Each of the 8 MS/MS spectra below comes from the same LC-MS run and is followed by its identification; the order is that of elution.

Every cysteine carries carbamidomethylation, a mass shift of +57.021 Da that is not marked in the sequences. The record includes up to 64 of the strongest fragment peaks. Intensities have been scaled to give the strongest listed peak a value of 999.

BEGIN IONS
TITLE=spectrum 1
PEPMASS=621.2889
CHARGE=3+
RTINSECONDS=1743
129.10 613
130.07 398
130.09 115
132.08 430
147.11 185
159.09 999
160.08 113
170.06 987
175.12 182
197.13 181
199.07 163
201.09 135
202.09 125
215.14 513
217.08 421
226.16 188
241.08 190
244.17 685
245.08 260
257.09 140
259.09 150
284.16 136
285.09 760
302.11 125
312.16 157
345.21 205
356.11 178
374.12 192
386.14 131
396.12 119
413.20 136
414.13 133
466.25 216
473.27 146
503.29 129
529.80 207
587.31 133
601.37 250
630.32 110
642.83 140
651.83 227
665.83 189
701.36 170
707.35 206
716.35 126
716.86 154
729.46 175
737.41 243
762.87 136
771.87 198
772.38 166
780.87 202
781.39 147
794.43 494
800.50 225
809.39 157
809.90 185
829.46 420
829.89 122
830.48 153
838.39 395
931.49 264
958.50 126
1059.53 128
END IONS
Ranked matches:
1. WDEEEDEEAKKQTPK: 99%
Monoisotopic mass: 1860.8378 Da; Cleavages seen: 13 of 14; Protein: Filamin-A (FLNA, P21333); Organism: Homo sapiens
What each peak is: y(1)-18 = 129.10; y(1)-17 = 130.09; y(1) = 147.11; Imm-W = 159.09; y(2)-18 = 226.16; y(2) = 244.17; b(2) = 302.11; y(3) = 345.21; internal-DEE-18 = 356.11; internal-DEE = 374.12; y(4) = 473.27; y(9)(2+) = 529.80; y(10)(2+) = 587.31; y(5) = 601.37; y(11)(2+) = 651.83; y(12)-18(2+) = 707.35; y(12)(2+) = 716.35; y(12)(2+) M+1 = 716.86; y(6) = 729.46; y(13)-18(2+) = 771.87; y(13)(2+) = 780.87; y(7) = 800.50; y(14)(2+) = 838.39
Probable co-eluting peptide: ELSEAAEAQHGPHSAVAR [z=3] - y(1) = 175.12; y(5) = 503.29; y(7) = 737.41; y(8) = 794.43; y(9) = 931.49

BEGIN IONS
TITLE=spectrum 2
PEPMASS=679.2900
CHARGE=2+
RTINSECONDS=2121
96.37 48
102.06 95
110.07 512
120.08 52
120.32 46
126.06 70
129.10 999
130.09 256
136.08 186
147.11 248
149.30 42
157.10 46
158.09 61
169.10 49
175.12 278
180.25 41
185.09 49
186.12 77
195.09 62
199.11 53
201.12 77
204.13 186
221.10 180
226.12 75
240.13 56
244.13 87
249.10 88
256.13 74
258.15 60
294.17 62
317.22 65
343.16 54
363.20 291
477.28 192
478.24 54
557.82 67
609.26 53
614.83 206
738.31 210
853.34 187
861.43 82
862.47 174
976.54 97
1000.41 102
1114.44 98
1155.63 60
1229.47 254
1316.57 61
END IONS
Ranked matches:
1. KDNFDEMDTSR: 99%
Monoisotopic mass: 1356.5616 Da; Cleavages seen: 8 of 10; Protein: Tubulin gamma-1 chain (TUBG1, P23258); Organism: Homo sapiens
What each peak is: Imm-E = 102.06; Imm-F = 120.08; y(1)-17 = 158.09; y(1) = 175.12; b(2)-18 = 226.12; b(2) = 244.13; y(3) = 363.20; y(5) = 609.26; y(6) = 738.31; y(7) = 853.34; y(8) = 1000.41; y(9) = 1114.44; y(10) = 1229.47

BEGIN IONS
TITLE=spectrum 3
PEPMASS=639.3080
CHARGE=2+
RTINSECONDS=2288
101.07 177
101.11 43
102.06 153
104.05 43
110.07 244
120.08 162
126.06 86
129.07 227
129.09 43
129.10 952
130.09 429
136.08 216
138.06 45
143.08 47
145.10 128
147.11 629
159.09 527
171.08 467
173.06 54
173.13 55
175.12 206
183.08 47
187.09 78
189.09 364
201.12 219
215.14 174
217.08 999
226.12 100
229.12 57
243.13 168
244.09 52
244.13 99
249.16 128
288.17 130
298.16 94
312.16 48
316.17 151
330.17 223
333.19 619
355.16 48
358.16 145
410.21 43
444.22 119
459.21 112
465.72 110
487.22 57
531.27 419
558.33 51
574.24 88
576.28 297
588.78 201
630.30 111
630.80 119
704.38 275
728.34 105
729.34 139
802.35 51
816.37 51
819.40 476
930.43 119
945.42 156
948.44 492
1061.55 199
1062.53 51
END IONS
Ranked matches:
1. TDLEDKNEWK: 99%
Monoisotopic mass: 1276.5935 Da; Cleavages seen: 9 of 9; Protein: Vesicular integral-membrane protein VIP36 (LMAN2, Q12907); Organism: Homo sapiens
What each peak is: Imm-K = 101.11; Imm-E = 102.06; y(1)-18 = 129.10; y(1)-17 = 130.09; y(1) = 147.11; Imm-W = 159.09; a(2) = 189.09; internal-DL-28 = 201.12; internal-LE-28 = 215.14; b(2) = 217.08; internal-DL = 229.12; internal-LE = 243.13; internal-NE = 244.09; internal-DK = 244.13; b(3)-18 = 312.16; y(2)-17 = 316.17; b(3) = 330.17; y(2) = 333.19; internal-DLE = 358.16; y(6)(2+) = 410.21; y(3)-18 = 444.22; b(4) = 459.21; y(7)-18(2+) = 465.72; internal-EDKN = 487.22; y(8)(2+) = 531.27; b(5) = 574.24; y(4) = 576.28; y(9)(2+) = 588.78; precursor-18(2+) = 630.30; precursor-18(2+) M+1 = 630.80; y(5) = 704.38; b(7) = 816.37; y(6) = 819.40; y(7)-18 = 930.43; b(8) = 945.42; y(7) = 948.44

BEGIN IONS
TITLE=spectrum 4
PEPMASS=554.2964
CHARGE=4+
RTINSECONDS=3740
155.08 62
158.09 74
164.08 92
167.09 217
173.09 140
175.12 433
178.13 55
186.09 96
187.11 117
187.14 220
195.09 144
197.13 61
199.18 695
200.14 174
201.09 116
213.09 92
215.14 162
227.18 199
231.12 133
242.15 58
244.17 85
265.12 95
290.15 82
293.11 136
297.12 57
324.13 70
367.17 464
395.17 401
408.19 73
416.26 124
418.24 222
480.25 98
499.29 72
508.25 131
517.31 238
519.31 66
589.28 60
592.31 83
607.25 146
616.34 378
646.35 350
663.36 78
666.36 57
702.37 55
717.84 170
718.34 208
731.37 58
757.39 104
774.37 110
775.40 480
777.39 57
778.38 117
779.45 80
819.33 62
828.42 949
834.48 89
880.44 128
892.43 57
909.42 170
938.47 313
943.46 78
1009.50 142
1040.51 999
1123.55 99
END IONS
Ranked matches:
1. IRQRLLAEGHPDPDAELQR: 90%
Monoisotopic mass: 2213.1665 Da; Cleavages seen: 10 of 18; Protein: RNA-binding protein 25 (RBM25, P49756); Organism: Homo sapiens
What each peak is: y(1)-17 = 158.09; y(1) = 175.12; internal-EGH = 324.13; internal-AEGH = 395.17; y(3) = 416.26; y(10)(2+) = 589.28; y(5) = 616.34; y(13)(2+) = 717.84; y(13)(2+) M+1 = 718.34; y(6) = 731.37; y(14)(2+) = 774.37; y(7) = 828.42; y(8) = 943.46; y(9) = 1040.51

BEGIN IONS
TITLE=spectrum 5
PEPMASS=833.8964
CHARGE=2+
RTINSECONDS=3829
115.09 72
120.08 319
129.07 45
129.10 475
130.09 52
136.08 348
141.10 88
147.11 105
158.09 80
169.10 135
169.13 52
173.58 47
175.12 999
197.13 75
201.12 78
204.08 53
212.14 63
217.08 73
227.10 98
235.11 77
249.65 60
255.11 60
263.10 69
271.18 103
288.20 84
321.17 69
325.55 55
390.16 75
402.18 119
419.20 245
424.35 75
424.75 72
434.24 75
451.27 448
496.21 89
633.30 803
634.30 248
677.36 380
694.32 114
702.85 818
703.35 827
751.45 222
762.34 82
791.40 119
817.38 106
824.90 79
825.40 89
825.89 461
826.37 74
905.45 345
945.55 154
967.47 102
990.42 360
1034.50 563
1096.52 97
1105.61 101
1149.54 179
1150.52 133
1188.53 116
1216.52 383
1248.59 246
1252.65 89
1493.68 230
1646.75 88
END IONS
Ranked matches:
1. FDRVDENNPEYLR: 99%
Monoisotopic mass: 1665.7747 Da; Cleavages seen: 9 of 12; Protein: Alpha-adducin (ADD1, P35611); Organism: Homo sapiens
What each peak is: Imm-F = 120.08; Imm-Y = 136.08; y(1)-17 = 158.09; y(1) = 175.12; internal-PE = 227.10; a(2) = 235.11; b(2) = 263.10; y(2)-17 = 271.18; y(2) = 288.20; internal-PEY = 390.16; b(3)-17 = 402.18; b(3) = 419.20; y(3)-17 = 434.24; y(3) = 451.27; b(5) = 633.30; y(5) = 677.36; y(11)-17(2+) = 694.32; y(11)(2+) = 702.85; y(11)(2+) M+1 = 703.35; b(6) = 762.34; y(6) = 791.40; precursor-18(2+) = 824.90; precursor-18(2+) M+1 = 825.40; y(7) = 905.45; b(8) = 990.42; y(8) = 1034.50; a(10) = 1188.53; b(10) = 1216.52; y(10) = 1248.59

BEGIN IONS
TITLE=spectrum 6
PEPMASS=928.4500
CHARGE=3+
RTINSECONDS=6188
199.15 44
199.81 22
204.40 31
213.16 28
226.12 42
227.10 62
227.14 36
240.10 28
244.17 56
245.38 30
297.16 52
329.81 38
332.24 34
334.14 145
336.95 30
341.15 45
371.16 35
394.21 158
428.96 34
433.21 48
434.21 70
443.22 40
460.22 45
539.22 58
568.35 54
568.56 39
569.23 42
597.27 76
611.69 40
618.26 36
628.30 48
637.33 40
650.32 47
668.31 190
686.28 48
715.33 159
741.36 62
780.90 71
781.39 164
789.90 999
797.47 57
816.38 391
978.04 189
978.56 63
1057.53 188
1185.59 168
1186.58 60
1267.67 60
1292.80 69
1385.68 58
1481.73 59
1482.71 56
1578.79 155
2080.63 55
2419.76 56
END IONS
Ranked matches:
1. ASGPENFQVGSMPPAQQQITSGQMHR: 90%
Monoisotopic mass: 2782.2915 Da; Cleavages seen: 8 of 25; Protein: Talin-1 (TLN1, Q9Y490); Organism: Homo sapiens
What each peak is: internal-PE = 227.10; internal-PAQ = 297.16; internal-PEN = 341.15; internal-SGPE = 371.16; internal-PPAQ = 394.21; y(3) = 443.22; b(6)-17 = 539.22; y(5) = 628.30; b(7)-17 = 686.28; y(6) = 715.33; y(13)(2+) = 741.36; y(14)-17(2+) = 781.39; y(14)(2+) = 789.90; y(7) = 816.38; y(9) = 1057.53; y(10) = 1185.59; y(13) = 1481.73; y(14) = 1578.79

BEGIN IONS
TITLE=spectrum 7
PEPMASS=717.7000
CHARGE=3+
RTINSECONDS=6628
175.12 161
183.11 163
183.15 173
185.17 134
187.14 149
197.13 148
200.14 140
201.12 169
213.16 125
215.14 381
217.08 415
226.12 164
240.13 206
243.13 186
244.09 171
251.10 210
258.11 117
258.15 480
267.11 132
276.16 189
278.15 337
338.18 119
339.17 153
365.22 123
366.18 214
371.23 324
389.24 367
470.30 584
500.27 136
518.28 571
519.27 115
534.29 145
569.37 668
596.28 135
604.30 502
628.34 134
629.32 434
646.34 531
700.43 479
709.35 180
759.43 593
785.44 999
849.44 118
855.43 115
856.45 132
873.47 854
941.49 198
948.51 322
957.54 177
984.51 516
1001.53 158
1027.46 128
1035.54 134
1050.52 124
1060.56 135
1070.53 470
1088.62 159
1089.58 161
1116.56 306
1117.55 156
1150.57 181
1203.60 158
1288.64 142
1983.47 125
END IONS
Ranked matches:
1. KEIVVTDYSDQNLQELEK: 99%
Monoisotopic mass: 2150.0743 Da; Cleavages seen: 14 of 17; Protein: Nicotinamide N-methyltransferase (NNMT, P40261); Organism: Homo sapiens
What each peak is: internal-VT-18 = 183.11; internal-IV-28 = 185.17; internal-VT = 201.12; internal-IV = 213.16; internal-EI-28 = 215.14; internal-TD = 217.08; b(2)-18 = 240.13; internal-EI = 243.13; internal-DQ = 244.09; internal-YS = 251.10; internal-QE = 258.11; b(2) = 258.15; y(2) = 276.16; b(3) = 371.23; y(3) = 389.24; b(4) = 470.30; y(4)-18 = 500.27; y(4) = 518.28; b(5) = 569.37; y(5)-18 = 628.34; y(5)-17 = 629.32; y(5) = 646.34; y(6) = 759.43; b(7) = 785.44; y(7)-17 = 856.45; y(7) = 873.47; b(8) = 948.51; y(8)-17 = 984.51; y(8) = 1001.53; b(9) = 1035.54; y(9) = 1116.56; b(10) = 1150.57; y(10) = 1203.60

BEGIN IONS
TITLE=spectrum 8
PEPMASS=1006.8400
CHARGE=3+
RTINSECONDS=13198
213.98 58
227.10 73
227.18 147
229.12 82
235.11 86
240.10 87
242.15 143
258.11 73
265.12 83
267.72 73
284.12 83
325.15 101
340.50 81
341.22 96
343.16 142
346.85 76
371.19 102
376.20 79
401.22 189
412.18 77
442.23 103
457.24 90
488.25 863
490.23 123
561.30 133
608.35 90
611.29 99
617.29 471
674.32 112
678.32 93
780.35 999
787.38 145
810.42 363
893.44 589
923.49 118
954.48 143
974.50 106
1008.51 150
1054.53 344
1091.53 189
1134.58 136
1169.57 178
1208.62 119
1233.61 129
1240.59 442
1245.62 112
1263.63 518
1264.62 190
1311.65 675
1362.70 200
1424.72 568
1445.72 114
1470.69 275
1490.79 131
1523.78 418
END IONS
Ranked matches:
1. ILDDATSALDANSQLQVEQLLYESPER: 90%
Monoisotopic mass: 3017.4829 Da; Cleavages seen: 10 of 26; Protein: Antigen peptide transporter 1 (TAP1, Q03518); Organism: Homo sapiens
What each peak is: b(2) = 227.18; internal-LQV = 341.22; internal-EQL = 371.19; y(3) = 401.22; internal-SQLQ = 457.24; y(4) = 488.25; y(5) = 617.29; y(6) = 780.35; b(8) = 787.38; y(7) = 893.44; y(9) = 1134.58; y(10)-18 = 1245.62; y(10) = 1263.63; y(11) = 1362.70

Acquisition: The sample originates from Homo sapiens. The sample: material: colon mucosa biopsy (sigmoid); clinical group: ulcerative colitis (non-inflamed tissue); method: nanoLC C18, Q Exactive Plus, positive DDA, label-free. Which fragmentation method? HCD.